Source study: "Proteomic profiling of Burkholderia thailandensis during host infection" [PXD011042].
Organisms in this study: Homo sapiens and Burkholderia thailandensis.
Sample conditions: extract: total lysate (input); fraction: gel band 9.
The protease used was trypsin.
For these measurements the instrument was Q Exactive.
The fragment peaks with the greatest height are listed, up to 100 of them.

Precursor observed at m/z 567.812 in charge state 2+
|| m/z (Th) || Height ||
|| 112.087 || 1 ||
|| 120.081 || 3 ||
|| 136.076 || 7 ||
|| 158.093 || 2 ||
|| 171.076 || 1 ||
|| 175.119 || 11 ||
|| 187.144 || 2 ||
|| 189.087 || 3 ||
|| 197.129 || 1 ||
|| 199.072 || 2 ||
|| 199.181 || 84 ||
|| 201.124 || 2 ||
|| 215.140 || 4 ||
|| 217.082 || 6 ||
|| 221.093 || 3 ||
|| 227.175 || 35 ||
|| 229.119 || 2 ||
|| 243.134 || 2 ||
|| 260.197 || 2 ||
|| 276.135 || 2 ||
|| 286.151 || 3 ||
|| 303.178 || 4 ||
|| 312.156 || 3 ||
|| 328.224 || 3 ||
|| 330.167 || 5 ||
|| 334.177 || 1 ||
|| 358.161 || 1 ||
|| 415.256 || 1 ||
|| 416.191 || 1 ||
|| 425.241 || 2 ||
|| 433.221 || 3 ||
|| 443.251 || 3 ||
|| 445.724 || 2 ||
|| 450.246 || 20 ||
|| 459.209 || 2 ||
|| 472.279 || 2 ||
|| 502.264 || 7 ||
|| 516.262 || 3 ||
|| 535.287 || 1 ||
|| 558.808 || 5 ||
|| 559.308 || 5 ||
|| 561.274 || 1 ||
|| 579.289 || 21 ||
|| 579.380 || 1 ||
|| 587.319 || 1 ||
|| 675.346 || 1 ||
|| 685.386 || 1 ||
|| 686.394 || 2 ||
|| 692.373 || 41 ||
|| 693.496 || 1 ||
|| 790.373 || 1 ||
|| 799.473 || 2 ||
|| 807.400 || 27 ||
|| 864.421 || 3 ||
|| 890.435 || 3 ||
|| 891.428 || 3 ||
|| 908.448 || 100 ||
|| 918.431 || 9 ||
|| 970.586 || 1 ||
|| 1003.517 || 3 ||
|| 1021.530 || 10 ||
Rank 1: LLTDLEFQR 99%
Modified residues: none | Monoisotopic mass: 1133.6081 Da | Bond coverage: 8 of 8 | Organism: Burkholderia thailandensis | Observed mass: 1133.609 Da | Residues whose order the peaks leave open: none
Fragment ions: [(112.087, "imm R-NH3"), (120.081, "imm F"), (158.093, "y1-NH3"), (175.119, "y1"), (187.144, "internal-LT-CO"), (189.087, "internal-TD-CO"), (197.129, "internal-LT-H2O"), (199.072, "internal-TD-H2O"), (199.181, "a2"), (201.124, "internal-DL-CO"), (215.140, "internal-LT"), (217.082, "internal-TD"), (227.175, "b2"), (229.119, "internal-DL"), (243.134, "internal-LE"), (276.135, "internal-FQ"), (286.151, "y2-NH3"), (303.178, "y2"), (312.156, "internal-LTD-H2O"), (328.224, "b3"), (330.167, "internal-LTD"), (358.161, "internal-DLE"), (415.256, "a4"), (425.241, "b4-H2O"), (433.221, "y3-NH3"), (443.251, "b4"), (445.724, "y7-H2O^2"), (450.246, "y3"), (459.209, "internal-TDLE"), (502.264, "y8-H2O^2"), (558.808, "p-H2O^2"), (559.308, "p-H2O^2 13C"), (561.274, "y4-H2O"), (579.289, "y4"), (675.346, "y5-NH3"), (692.373, "y5"), (790.373, "y6-NH3"), (807.400, "y6"), (890.435, "y7-H2O"), (891.428, "y7-NH3"), (908.448, "y7"), (1003.517, "y8-H2O"), (1021.530, "y8")]